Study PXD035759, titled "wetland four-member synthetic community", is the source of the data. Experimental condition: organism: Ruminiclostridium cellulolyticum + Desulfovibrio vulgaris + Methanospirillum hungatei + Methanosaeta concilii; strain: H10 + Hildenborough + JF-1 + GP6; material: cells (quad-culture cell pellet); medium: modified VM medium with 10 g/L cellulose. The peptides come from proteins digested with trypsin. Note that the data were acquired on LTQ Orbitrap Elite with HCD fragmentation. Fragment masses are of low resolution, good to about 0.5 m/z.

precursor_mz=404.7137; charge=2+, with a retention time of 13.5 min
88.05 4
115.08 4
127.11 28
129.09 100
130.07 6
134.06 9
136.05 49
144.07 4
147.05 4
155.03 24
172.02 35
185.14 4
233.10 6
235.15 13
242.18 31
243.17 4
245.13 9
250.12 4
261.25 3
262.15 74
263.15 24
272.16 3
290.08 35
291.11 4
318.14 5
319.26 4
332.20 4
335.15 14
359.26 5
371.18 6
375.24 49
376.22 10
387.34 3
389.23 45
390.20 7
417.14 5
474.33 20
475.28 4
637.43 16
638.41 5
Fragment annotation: [(134.06, "y1"), (136.05, "Imm-Y"), (144.07, "a2"), (155.03, "b2-NH3"), (172.02, "b2"), (245.13, "y2-NH3"), (262.15, "y2"), (318.14, "b3-NH3"), (335.15, "b3"), (375.24, "y3"), (417.14, "b4-NH3"), (474.33, "y4"), (475.28, "y4 13C"), (637.43, "y5"), (638.41, "y5 13C")]
Sequence: GNYVIKD
Est. probability: 99%
Modified residues: none
Molecular formula: C36H57N9O12
Calculated monoisotopic mass: 807.4127 Da
Backbone bonds with an ion: 5 of 6
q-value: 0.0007
From protein: SLH domain-containing protein (Ccel_3398, B8I1Q1)
Taxon: Ruminiclostridium cellulolyticum
Observed mass: 807.413 Da
Residues the ladder does not order: G1-N2